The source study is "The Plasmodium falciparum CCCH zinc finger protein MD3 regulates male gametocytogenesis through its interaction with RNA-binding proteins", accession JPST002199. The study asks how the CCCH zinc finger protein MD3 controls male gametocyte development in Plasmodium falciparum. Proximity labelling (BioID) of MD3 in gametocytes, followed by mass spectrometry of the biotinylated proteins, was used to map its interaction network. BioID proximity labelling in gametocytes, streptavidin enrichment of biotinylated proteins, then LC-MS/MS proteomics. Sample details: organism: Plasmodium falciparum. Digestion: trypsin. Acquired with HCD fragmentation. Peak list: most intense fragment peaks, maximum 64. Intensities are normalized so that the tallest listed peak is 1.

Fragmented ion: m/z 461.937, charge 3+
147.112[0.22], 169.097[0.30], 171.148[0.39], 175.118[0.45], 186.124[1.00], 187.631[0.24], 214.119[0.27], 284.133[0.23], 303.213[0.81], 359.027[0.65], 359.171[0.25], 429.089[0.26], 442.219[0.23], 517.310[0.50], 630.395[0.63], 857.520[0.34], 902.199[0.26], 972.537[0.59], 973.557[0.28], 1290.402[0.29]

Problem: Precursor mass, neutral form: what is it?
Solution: The calculation (m/z − 1.00728) × 3 returns 1382.789 Da.

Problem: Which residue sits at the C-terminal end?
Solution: Arginine (R)

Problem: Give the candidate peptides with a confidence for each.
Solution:
- NVVVDNLIVDKR: confident

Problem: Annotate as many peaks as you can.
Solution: 175.118 y1 | 303.213 y2 | 517.310 y4 | 630.395 y5 | 857.520 y7 | 972.537 y8 | 214.119 b2 | 186.124 a2

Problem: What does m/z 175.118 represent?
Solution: The signal at m/z 175.118 corresponds to y1, namely the last residue (R), charge 1+.

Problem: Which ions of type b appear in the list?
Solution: b2.

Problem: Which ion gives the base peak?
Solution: The ion a2 gives the peak at m/z 186.124; it corresponds to the first 2 residues (NV), charge 1+, minus CO.

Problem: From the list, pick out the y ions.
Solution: y1, y2, y4, y5, y7 and y8.